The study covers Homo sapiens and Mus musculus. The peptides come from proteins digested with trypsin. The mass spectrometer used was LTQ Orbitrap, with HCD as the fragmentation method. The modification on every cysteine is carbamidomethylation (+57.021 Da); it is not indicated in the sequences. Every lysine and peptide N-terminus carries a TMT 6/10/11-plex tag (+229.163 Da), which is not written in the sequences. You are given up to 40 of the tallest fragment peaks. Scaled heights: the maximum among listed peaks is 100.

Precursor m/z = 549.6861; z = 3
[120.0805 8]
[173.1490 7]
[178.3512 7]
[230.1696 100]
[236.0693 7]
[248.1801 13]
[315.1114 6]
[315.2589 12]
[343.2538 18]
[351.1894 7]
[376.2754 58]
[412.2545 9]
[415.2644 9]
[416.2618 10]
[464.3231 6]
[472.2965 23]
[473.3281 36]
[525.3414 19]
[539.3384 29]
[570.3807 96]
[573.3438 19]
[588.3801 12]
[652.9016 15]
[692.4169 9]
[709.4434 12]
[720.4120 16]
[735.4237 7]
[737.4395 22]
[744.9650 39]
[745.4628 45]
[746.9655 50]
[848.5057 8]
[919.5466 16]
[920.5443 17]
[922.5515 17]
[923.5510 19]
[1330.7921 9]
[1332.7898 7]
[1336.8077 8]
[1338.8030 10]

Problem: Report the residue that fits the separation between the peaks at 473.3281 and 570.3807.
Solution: Here the gap is 97.0526, a match for proline (P) with its residue mass of 97.0528.

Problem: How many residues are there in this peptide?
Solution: Residue count: 8.

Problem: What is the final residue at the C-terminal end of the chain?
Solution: Lysine (K).

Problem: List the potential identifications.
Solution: LETFKPPK, 0.99

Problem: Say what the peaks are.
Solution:
mz,ion
120.08,imm(F)
230.17,tag ion
315.26,a1
343.25,b1
376.28,y1
464.32,y4(2+)
472.30,b2
473.33,y2
539.34,b5(2+)
570.38,y3
573.34,b3
588.38,y6(2+)
652.90,y7(2+)
692.42,a4
720.41,b4
735.42,int. ETFK

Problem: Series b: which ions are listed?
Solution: b1, b2, b3, b4 and b5.